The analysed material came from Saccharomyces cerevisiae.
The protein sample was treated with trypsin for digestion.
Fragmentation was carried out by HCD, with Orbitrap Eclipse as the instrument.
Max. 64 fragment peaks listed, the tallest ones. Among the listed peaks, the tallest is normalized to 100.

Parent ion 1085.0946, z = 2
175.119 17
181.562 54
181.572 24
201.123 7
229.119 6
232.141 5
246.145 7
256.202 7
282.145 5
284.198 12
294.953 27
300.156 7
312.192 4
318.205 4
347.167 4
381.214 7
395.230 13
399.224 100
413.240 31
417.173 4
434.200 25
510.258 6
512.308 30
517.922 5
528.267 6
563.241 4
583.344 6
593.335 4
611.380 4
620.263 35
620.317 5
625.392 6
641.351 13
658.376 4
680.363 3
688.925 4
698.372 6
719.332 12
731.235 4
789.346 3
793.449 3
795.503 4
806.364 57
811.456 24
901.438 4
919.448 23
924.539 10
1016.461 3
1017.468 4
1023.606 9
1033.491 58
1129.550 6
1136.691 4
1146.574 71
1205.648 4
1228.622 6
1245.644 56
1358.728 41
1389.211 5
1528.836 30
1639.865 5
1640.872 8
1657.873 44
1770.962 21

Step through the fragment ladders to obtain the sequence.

The precursor sits at m/z 1085.0946 with charge 2+, so the neutral mass is 2168.175 Da.

y series, reading in from the C-terminus, initial value water plus a proton (19.018):
y1 175.119: +156.101 = R
y3 347.167: +172.048 = a gap, perhaps D + G
y4 434.200: +87.033 = S
y5 563.241: +129.041 = E
y6 620.263: +57.022 = G
y7 719.332: +99.069 = V
y8 806.364: +87.032 = S
y9 919.448: +113.084 = L/I
y10 1033.491: +114.043 = N
y11 1146.574: +113.083 = L/I
y12 1245.644: +99.070 = V
y13 1358.728: +113.084 = L/I
y ion 1528.836: +170.108 = a gap, perhaps A + V, or G + L/I
y ion 1657.873: +129.037 = E
y ion 1770.962: +113.089 = L/I
Mass difference, last y ion to MH+: 398.22 = an unresolved gap

From a start of one proton (1.007), the b ions read from the N-terminal end:
b2 229.119: +228.112 = a gap, perhaps D + L/I, or E + V, or M + P
b ion 399.224: +170.105 = a gap, perhaps A + V, or G + L/I
b ion 512.308: +113.084 = L/I
b ion 641.351: +129.043 = E
b ion 811.456: +170.105 = a gap, perhaps A + V, or G + L/I
b ion 924.539: +113.083 = L/I
b ion 1023.606: +99.067 = V
b ion 1136.691: +113.085 = L/I

That gives (228.112 Da)(170.105 Da)LE(170.105 Da)LVLNLSVGES(172.048 Da)R; these steps do not settle the rest. L = Leu or Ile.

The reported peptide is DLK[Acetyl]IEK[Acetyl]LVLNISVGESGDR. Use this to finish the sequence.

228.112 = DL (calculated 228.111)
170.105 = K[Acetyl] (calculated 170.106)
170.105 = K[Acetyl] (calculated 170.106)
172.048 = GD (calculated 172.048)
The whole peptide comes to 2168.169 Da, against 2168.175 measured.

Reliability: 90%
Fragment annotation: 175.119 y1, 347.167 y3, 434.200 y4, 563.241 y5, 620.263 y6, 719.332 y7, 806.364 y8, 919.448 y9, 1033.491 y10, 1146.574 y11, 1245.644 y12, 1358.728 y13, 1528.836 y14, 1657.873 y15, 1770.962 y16, 229.119 b2, 399.224 b3, 512.308 b4, 641.351 b5, 811.456 b6, 924.539 b7, 1023.606 b8, 1136.691 b9, 417.173 y4-NH3, 901.438 y9-H2O, 1016.461 y10-NH3, 1129.550 y11-NH3, 1228.622 y12-NH3, 1639.865 y15-H2O, 381.214 b3-H2O, 793.449 b6-H2O, 201.123 a2, 256.202 internal LK[Acetyl]-CO, 282.145 internal EK[Acetyl]-H2O, 284.198 internal LK[Acetyl], 300.156 internal EK[Acetyl], 395.230 internal K[Acetyl]IE-H2O, 413.240 internal K[Acetyl]IE, 583.344 internal K[Acetyl]IEK[Acetyl], 1017.468 y10-NH3+i, 1640.872 y15-H2O+i